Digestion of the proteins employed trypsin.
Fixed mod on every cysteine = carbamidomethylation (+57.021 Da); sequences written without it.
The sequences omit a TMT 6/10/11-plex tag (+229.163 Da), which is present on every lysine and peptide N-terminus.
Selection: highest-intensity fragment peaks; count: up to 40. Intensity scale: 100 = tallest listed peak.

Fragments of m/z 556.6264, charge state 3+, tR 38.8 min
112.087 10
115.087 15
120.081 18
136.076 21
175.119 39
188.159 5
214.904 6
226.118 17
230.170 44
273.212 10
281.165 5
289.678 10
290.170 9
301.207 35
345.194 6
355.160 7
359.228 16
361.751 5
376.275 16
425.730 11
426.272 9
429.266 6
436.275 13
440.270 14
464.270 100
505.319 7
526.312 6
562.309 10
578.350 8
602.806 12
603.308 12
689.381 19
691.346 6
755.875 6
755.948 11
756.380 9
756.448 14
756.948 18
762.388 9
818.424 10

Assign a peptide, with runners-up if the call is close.
AYPQEAAEFTRR, very high, 99%

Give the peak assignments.
| m/z | ion |
|---|---|
| 112.087 | R-NH3 immonium |
| 120.081 | F immonium |
| 136.076 | Y immonium |
| 175.119 | y1 |
| 226.118 | internal PQ |
| 230.170 | cleaved tag |
| 273.212 | a1 |
| 281.165 | y4-H2O++ |
| 290.170 | y4++ |
| 301.207 | b1 |
| 355.160 | internal PQE |
| 425.730 | y7++ |
| 436.275 | a2 |
| 464.270 | b2 |
| 562.309 | y4-NH3 |
| 602.806 | y10++ |
| 603.308 | y10++ 13C |
| 689.381 | b4 |
| 691.346 | y5-NH3 |
| 762.388 | y6-NH3 |
| 818.424 | b5 |